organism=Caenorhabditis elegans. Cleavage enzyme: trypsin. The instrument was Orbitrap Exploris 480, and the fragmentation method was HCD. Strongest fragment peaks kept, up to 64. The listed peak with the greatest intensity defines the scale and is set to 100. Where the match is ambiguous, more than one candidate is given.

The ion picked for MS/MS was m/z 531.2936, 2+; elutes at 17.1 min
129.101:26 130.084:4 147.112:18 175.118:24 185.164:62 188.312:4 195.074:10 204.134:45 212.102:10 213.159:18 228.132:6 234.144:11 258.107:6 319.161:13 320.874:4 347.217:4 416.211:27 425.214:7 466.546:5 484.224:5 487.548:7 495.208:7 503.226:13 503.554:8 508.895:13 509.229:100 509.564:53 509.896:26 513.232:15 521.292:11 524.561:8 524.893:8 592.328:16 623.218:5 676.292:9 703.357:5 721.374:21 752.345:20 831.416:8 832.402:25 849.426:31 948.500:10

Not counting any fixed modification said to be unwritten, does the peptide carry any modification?
The answer is no.

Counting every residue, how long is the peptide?
The peptide has 10 residues.

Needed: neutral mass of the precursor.
A neutral mass of 1060.573 Da follows from (m/z − 1.00728) × 2.

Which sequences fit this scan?
LVQEASSISK
Estimated probability: 0.99

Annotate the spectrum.
y1-H2O (129.10); y1-NH3 (130.08); y1 (147.11); a2 (185.16); b2 (213.16); y2 (234.14); y8-H2O^2 (416.21); y8^2 (425.21); y5 (521.29); y6 (592.33); y7-H2O (703.36); y7 (721.37); y8-H2O (831.42); y8-NH3 (832.40); y8 (849.43); y9 (948.50)